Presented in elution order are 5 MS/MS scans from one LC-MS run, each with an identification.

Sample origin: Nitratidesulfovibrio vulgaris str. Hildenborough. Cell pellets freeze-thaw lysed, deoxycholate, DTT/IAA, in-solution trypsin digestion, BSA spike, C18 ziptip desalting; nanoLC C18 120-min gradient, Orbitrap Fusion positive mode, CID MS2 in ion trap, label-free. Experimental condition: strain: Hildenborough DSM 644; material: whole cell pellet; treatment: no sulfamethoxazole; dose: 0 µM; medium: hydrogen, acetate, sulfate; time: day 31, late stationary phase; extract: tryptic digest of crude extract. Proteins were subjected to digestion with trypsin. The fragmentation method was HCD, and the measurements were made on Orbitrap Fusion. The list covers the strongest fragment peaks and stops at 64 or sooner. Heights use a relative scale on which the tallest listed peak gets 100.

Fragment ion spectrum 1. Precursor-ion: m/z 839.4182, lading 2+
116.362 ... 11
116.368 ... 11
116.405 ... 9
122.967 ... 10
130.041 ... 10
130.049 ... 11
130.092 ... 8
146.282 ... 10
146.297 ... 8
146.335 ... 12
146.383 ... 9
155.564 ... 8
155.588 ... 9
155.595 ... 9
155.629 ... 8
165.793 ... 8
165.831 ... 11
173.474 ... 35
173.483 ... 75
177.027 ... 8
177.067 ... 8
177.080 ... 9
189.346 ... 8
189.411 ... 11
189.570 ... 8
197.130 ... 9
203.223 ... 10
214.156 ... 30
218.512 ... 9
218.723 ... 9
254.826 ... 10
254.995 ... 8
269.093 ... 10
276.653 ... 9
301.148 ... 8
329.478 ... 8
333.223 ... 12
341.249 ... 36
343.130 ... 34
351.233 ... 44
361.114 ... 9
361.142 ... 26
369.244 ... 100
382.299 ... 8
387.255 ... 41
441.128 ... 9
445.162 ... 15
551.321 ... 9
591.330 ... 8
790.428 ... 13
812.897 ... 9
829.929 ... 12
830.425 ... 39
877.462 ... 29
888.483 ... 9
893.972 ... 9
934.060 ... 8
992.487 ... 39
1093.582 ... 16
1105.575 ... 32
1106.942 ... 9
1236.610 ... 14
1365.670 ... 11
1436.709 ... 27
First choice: QLAEMLDSGAAMATLR [high, 99%]
Intensity explained: 23%
Explained peaks:
116.362 ... 11 [unknown]
116.368 ... 11 [unknown]
116.405 ... 9 [unknown]
122.967 ... 10 [unknown]
130.041 ... 10 [unknown]
130.049 ... 11 [unknown]
130.092 ... 8 [unknown]
146.282 ... 10 [unknown]
146.297 ... 8 [unknown]
146.335 ... 12 [unknown]
146.383 ... 9 [unknown]
155.564 ... 8 [unknown]
155.588 ... 9 [unknown]
155.595 ... 9 [unknown]
155.629 ... 8 [unknown]
165.793 ... 8 [unknown]
165.831 ... 11 [unknown]
173.474 ... 35 [unknown]
173.483 ... 75 [unknown]
177.027 ... 8 [unknown]
177.067 ... 8 [unknown]
177.080 ... 9 [unknown]
189.346 ... 8 [unknown]
189.411 ... 11 [unknown]
189.570 ... 8 [unknown]
197.130 ... 9 [unknown]
203.223 ... 10 [unknown]
214.156 ... 30 [a2]
218.512 ... 9 [unknown]
218.723 ... 9 [unknown]
254.826 ... 10 [unknown]
254.995 ... 8 [unknown]
269.093 ... 10 [unknown]
276.653 ... 9 [unknown]
301.148 ... 8 [unknown]
329.478 ... 8 [unknown]
333.223 ... 12 [unknown]
341.249 ... 36 [unknown]
343.130 ... 34 [unknown]
351.233 ... 44 [unknown]
361.114 ... 9 [unknown]
361.142 ... 26 [unknown]
369.244 ... 100 [unknown]
382.299 ... 8 [unknown]
387.255 ... 41 [unknown]
441.128 ... 9 [unknown]
445.162 ... 15 [unknown]
551.321 ... 9 [unknown]
591.330 ... 8 [y5]
790.428 ... 13 [y8]
812.897 ... 9 [unknown]
829.929 ... 12 [unknown]
830.425 ... 39 [prec-H2O²⁺]
877.462 ... 29 [y9]
888.483 ... 9 [unknown]
893.972 ... 9 [unknown]
934.060 ... 8 [unknown]
992.487 ... 39 [y10]
1093.582 ... 16 [unknown]
1105.575 ... 32 [y11]
1106.942 ... 9 [unknown]
1236.610 ... 14 [y12]
1365.670 ... 11 [y13]
1436.709 ... 27 [y14]

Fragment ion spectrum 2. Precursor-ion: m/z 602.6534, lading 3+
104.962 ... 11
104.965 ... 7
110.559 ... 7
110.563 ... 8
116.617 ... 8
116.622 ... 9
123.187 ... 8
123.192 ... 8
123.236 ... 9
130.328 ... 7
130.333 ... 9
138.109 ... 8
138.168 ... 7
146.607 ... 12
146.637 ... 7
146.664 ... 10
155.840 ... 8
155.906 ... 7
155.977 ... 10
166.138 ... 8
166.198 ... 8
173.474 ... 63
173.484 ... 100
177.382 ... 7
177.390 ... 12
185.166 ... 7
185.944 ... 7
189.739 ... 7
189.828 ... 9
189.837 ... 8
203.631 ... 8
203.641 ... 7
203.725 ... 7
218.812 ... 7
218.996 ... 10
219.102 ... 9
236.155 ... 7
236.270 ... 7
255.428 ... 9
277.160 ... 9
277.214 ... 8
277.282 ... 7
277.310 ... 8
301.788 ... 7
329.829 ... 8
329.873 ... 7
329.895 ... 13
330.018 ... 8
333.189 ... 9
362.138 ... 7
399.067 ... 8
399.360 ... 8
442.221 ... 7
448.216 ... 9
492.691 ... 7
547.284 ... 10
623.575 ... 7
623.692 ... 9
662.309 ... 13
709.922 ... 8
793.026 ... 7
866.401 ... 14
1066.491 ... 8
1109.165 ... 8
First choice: LVLPFVAAEGFDVDASR [fairly high, 90%]
Intensity explained: 10%
Explained peaks:
104.962 ... 11 [unknown]
104.965 ... 7 [unknown]
110.559 ... 7 [unknown]
110.563 ... 8 [unknown]
116.617 ... 8 [unknown]
116.622 ... 9 [unknown]
123.187 ... 8 [unknown]
123.192 ... 8 [unknown]
123.236 ... 9 [unknown]
130.328 ... 7 [unknown]
130.333 ... 9 [unknown]
138.109 ... 8 [unknown]
138.168 ... 7 [unknown]
146.607 ... 12 [unknown]
146.637 ... 7 [unknown]
146.664 ... 10 [unknown]
155.840 ... 8 [unknown]
155.906 ... 7 [unknown]
155.977 ... 10 [unknown]
166.138 ... 8 [unknown]
166.198 ... 8 [unknown]
173.474 ... 63 [unknown]
173.484 ... 100 [unknown]
177.382 ... 7 [unknown]
177.390 ... 12 [unknown]
185.166 ... 7 [a2]
185.944 ... 7 [unknown]
189.739 ... 7 [unknown]
189.828 ... 9 [unknown]
189.837 ... 8 [unknown]
203.631 ... 8 [unknown]
203.641 ... 7 [unknown]
203.725 ... 7 [unknown]
218.812 ... 7 [unknown]
218.996 ... 10 [unknown]
219.102 ... 9 [unknown]
236.155 ... 7 [unknown]
236.270 ... 7 [unknown]
255.428 ... 9 [unknown]
277.160 ... 9 [unknown]
277.214 ... 8 [unknown]
277.282 ... 7 [unknown]
277.310 ... 8 [unknown]
301.788 ... 7 [unknown]
329.829 ... 8 [unknown]
329.873 ... 7 [unknown]
329.895 ... 13 [unknown]
330.018 ... 8 [unknown]
333.189 ... 9 [y3]
362.138 ... 7 [unknown]
399.067 ... 8 [unknown]
399.360 ... 8 [unknown]
442.221 ... 7 [unknown]
448.216 ... 9 [y4]
492.691 ... 7 [unknown]
547.284 ... 10 [y5]
623.575 ... 7 [unknown]
623.692 ... 9 [unknown]
662.309 ... 13 [y6]
709.922 ... 8 [unknown]
793.026 ... 7 [unknown]
866.401 ... 14 [y8]
1066.491 ... 8 [y10]
1109.165 ... 8 [unknown]

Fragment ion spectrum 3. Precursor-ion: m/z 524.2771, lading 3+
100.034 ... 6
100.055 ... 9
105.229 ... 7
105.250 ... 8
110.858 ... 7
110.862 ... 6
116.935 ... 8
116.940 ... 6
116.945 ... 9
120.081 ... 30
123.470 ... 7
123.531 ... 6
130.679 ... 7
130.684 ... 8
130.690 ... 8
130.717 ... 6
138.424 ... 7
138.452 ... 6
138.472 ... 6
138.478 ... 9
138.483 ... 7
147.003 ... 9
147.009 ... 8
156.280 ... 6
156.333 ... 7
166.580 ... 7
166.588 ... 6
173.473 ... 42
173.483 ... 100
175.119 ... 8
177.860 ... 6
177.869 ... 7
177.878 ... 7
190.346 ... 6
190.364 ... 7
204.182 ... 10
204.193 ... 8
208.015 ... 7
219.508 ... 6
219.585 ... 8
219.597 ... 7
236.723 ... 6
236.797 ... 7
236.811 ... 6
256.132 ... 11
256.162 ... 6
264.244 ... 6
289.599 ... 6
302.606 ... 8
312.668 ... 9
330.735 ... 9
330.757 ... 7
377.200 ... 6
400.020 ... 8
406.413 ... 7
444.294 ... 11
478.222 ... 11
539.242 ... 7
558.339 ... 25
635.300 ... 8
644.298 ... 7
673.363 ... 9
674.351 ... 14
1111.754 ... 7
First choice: QLHC(cam)IFVDNGVLR [fairly high, 90%]
Intensity explained: 15%
Explained peaks:
100.034 ... 6 [unknown]
100.055 ... 9 [unknown]
105.229 ... 7 [unknown]
105.250 ... 8 [unknown]
110.858 ... 7 [unknown]
110.862 ... 6 [unknown]
116.935 ... 8 [unknown]
116.940 ... 6 [unknown]
116.945 ... 9 [unknown]
120.081 ... 30 [imm F]
123.470 ... 7 [unknown]
123.531 ... 6 [unknown]
130.679 ... 7 [unknown]
130.684 ... 8 [unknown]
130.690 ... 8 [unknown]
130.717 ... 6 [unknown]
138.424 ... 7 [unknown]
138.452 ... 6 [unknown]
138.472 ... 6 [unknown]
138.478 ... 9 [unknown]
138.483 ... 7 [unknown]
147.003 ... 9 [unknown]
147.009 ... 8 [unknown]
156.280 ... 6 [unknown]
156.333 ... 7 [unknown]
166.580 ... 7 [unknown]
166.588 ... 6 [unknown]
173.473 ... 42 [unknown]
173.483 ... 100 [unknown]
175.119 ... 8 [y1]
177.860 ... 6 [unknown]
177.869 ... 7 [unknown]
177.878 ... 7 [unknown]
190.346 ... 6 [unknown]
190.364 ... 7 [unknown]
204.182 ... 10 [unknown]
204.193 ... 8 [unknown]
208.015 ... 7 [unknown]
219.508 ... 6 [unknown]
219.585 ... 8 [unknown]
219.597 ... 7 [unknown]
236.723 ... 6 [unknown]
236.797 ... 7 [unknown]
236.811 ... 6 [unknown]
256.132 ... 11 [unknown]
256.162 ... 6 [unknown]
264.244 ... 6 [unknown]
289.599 ... 6 [unknown]
302.606 ... 8 [unknown]
312.668 ... 9 [unknown]
330.735 ... 9 [unknown]
330.757 ... 7 [unknown]
377.200 ... 6 [unknown]
400.020 ... 8 [unknown]
406.413 ... 7 [unknown]
444.294 ... 11 [y4]
478.222 ... 11 [unknown]
539.242 ... 7 [b4]
558.339 ... 25 [y5]
635.300 ... 8 [b5-NH3]
644.298 ... 7 [unknown]
673.363 ... 9 [y6]
674.351 ... 14 [unknown]
1111.754 ... 7 [unknown]

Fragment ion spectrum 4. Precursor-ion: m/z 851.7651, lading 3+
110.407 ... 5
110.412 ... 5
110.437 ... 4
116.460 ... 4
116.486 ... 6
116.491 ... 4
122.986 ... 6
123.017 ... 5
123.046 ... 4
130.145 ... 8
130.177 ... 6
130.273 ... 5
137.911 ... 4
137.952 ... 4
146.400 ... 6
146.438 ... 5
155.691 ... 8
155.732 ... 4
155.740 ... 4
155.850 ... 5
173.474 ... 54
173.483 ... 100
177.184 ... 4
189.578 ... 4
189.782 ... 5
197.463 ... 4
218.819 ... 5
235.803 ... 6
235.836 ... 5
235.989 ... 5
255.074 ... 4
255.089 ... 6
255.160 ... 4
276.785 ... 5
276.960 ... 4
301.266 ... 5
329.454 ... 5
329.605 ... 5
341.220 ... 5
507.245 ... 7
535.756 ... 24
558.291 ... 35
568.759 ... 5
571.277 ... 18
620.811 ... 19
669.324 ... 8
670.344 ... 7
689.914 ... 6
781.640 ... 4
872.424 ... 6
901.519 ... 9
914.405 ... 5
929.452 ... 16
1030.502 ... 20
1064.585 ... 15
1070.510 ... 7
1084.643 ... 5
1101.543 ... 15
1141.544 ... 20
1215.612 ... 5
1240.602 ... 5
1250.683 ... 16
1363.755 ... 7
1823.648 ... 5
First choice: TPTGDEEIAVGAVVLATGWQPQDAK [fairly high, 90%]
Intensity explained: 23%
Explained peaks:
110.407 ... 5 [unknown]
110.412 ... 5 [unknown]
110.437 ... 4 [unknown]
116.460 ... 4 [unknown]
116.486 ... 6 [unknown]
116.491 ... 4 [unknown]
122.986 ... 6 [unknown]
123.017 ... 5 [unknown]
123.046 ... 4 [unknown]
130.145 ... 8 [unknown]
130.177 ... 6 [unknown]
130.273 ... 5 [unknown]
137.911 ... 4 [unknown]
137.952 ... 4 [unknown]
146.400 ... 6 [unknown]
146.438 ... 5 [unknown]
155.691 ... 8 [unknown]
155.732 ... 4 [unknown]
155.740 ... 4 [unknown]
155.850 ... 5 [unknown]
173.474 ... 54 [unknown]
173.483 ... 100 [unknown]
177.184 ... 4 [unknown]
189.578 ... 4 [unknown]
189.782 ... 5 [unknown]
197.463 ... 4 [unknown]
218.819 ... 5 [unknown]
235.803 ... 6 [unknown]
235.836 ... 5 [unknown]
235.989 ... 5 [unknown]
255.074 ... 4 [unknown]
255.089 ... 6 [unknown]
255.160 ... 4 [unknown]
276.785 ... 5 [unknown]
276.960 ... 4 [unknown]
301.266 ... 5 [unknown]
329.454 ... 5 [unknown]
329.605 ... 5 [unknown]
341.220 ... 5 [unknown]
507.245 ... 7 [y9-NH3²⁺]
535.756 ... 24 [unknown]
558.291 ... 35 [y5]
568.759 ... 5 [unknown]
571.277 ... 18 [unknown]
620.811 ... 19 [unknown]
669.324 ... 8 [y6-NH3]
670.344 ... 7 [unknown]
689.914 ... 6 [unknown]
781.640 ... 4 [unknown]
872.424 ... 6 [y7]
901.519 ... 9 [unknown]
914.405 ... 5 [b9]
929.452 ... 16 [y8]
1030.502 ... 20 [y9]
1064.585 ... 15 [unknown]
1070.510 ... 7 [b11]
1084.643 ... 5 [unknown]
1101.543 ... 15 [y10]
1141.544 ... 20 [b12]
1215.612 ... 5 [unknown]
1240.602 ... 5 [b13]
1250.683 ... 16 [unknown]
1363.755 ... 7 [unknown]
1823.648 ... 5 [unknown]
Probably co-isolated: ALGVISVYPVMQSVLK, 2+, precursor 852.49. Ions: b4 341.220, y8 901.519, y9 1064.585, y11 1250.683

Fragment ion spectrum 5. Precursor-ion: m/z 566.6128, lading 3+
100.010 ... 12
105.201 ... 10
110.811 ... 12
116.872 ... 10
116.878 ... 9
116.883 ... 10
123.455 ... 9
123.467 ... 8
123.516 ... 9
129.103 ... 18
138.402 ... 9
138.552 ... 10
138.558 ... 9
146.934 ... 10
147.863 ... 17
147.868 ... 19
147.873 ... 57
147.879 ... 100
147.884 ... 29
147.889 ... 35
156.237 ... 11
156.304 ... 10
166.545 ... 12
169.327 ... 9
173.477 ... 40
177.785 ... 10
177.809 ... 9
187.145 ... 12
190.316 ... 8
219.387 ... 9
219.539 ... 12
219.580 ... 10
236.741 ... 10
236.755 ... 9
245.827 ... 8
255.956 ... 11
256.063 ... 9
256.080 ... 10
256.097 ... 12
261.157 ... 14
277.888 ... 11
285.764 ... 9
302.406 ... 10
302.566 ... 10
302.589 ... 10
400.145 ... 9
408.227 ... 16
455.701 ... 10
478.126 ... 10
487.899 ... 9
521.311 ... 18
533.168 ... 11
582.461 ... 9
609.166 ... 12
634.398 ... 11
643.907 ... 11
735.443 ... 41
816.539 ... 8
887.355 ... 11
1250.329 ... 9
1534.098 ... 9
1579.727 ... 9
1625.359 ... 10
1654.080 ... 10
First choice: SC(cam)DDMIGALTLLFNK [fairly high, 90%]
Intensity explained: 15%
Explained peaks:
100.010 ... 12 [unknown]
105.201 ... 10 [unknown]
110.811 ... 12 [unknown]
116.872 ... 10 [unknown]
116.878 ... 9 [unknown]
116.883 ... 10 [unknown]
123.455 ... 9 [unknown]
123.467 ... 8 [unknown]
123.516 ... 9 [unknown]
129.103 ... 18 [y1-H2O]
138.402 ... 9 [unknown]
138.552 ... 10 [unknown]
138.558 ... 9 [unknown]
146.934 ... 10 [unknown]
147.863 ... 17 [unknown]
147.868 ... 19 [unknown]
147.873 ... 57 [unknown]
147.879 ... 100 [unknown]
147.884 ... 29 [unknown]
147.889 ... 35 [unknown]
156.237 ... 11 [unknown]
156.304 ... 10 [unknown]
166.545 ... 12 [unknown]
169.327 ... 9 [unknown]
173.477 ... 40 [unknown]
177.785 ... 10 [unknown]
177.809 ... 9 [unknown]
187.145 ... 12 [unknown]
190.316 ... 8 [unknown]
219.387 ... 9 [unknown]
219.539 ... 12 [unknown]
219.580 ... 10 [unknown]
236.741 ... 10 [unknown]
236.755 ... 9 [unknown]
245.827 ... 8 [unknown]
255.956 ... 11 [unknown]
256.063 ... 9 [unknown]
256.080 ... 10 [unknown]
256.097 ... 12 [unknown]
261.157 ... 14 [y2]
277.888 ... 11 [unknown]
285.764 ... 9 [unknown]
302.406 ... 10 [unknown]
302.566 ... 10 [unknown]
302.589 ... 10 [unknown]
400.145 ... 9 [unknown]
408.227 ... 16 [y3]
455.701 ... 10 [unknown]
478.126 ... 10 [b4]
487.899 ... 9 [unknown]
521.311 ... 18 [y4]
533.168 ... 11 [unknown]
582.461 ... 9 [unknown]
609.166 ... 12 [b5]
634.398 ... 11 [y5]
643.907 ... 11 [unknown]
735.443 ... 41 [y6]
816.539 ... 8 [unknown]
887.355 ... 11 [unknown]
1250.329 ... 9 [unknown]
1534.098 ... 9 [unknown]
1579.727 ... 9 [unknown]
1625.359 ... 10 [unknown]
1654.080 ... 10 [unknown]